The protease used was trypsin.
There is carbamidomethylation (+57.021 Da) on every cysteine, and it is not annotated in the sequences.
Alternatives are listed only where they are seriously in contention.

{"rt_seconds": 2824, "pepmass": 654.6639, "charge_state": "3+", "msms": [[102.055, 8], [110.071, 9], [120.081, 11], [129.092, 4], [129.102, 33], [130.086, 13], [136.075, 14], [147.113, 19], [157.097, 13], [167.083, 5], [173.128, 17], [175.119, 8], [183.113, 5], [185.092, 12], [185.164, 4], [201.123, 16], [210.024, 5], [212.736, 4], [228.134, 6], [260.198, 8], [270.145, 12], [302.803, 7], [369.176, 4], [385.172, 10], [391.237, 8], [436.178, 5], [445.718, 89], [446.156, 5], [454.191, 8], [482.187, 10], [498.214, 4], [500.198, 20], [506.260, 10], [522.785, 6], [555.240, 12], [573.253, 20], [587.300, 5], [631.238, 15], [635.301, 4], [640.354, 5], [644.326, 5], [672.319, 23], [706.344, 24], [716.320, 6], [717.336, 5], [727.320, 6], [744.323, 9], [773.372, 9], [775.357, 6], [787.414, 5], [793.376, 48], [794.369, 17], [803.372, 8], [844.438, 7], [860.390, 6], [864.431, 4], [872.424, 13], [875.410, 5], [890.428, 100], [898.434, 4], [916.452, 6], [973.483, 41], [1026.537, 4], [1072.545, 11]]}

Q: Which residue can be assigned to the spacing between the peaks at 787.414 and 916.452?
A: The spacing of 129.038 matches glutamate (E), whose residue mass is 129.043.

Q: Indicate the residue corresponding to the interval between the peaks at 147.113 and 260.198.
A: Spacing 113.085 -> leucine or isoleucine (L/I), residue mass 113.084.

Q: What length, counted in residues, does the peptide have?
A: Number of residues: 18.

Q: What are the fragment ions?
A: 147.113 (y1+), 260.198 (y2+), 391.237 (y3+), 506.260 (y4+), 635.301 (y5+), 706.344 (y6+), 793.376 (y7+), 890.428 (y8+), 445.718 (y8++), 717.336 (y13++), 201.123 (b2+), 787.414 (b7+), 916.452 (b8+), 973.483 (b9+), 1072.545 (b10+), 129.102 (y1-H2O+), 130.086 (y1-NH3+), 775.357 (y7-H2O+), 872.424 (y8-H2O+), 183.113 (b2-H2O+), 270.145 (b3-H2O+), 640.354 (b6-H2O+), 898.434 (b8-H2O+), 173.128 (a2+), 157.097 (internal GV), 167.083 (internal PS-H2O), 185.092 (internal PS), 385.172 (internal PSAE), 500.198 (internal PSAED), 631.238 (internal PSAEDM), 102.055 (imm E)

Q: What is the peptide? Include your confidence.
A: LSSIKEEEGVPSAEDMIK (0.99)

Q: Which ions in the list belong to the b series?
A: b2, b7, b8, b9 and b10.

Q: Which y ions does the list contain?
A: y1, y2, y3, y4, y5, y6, y7, y8 and y13.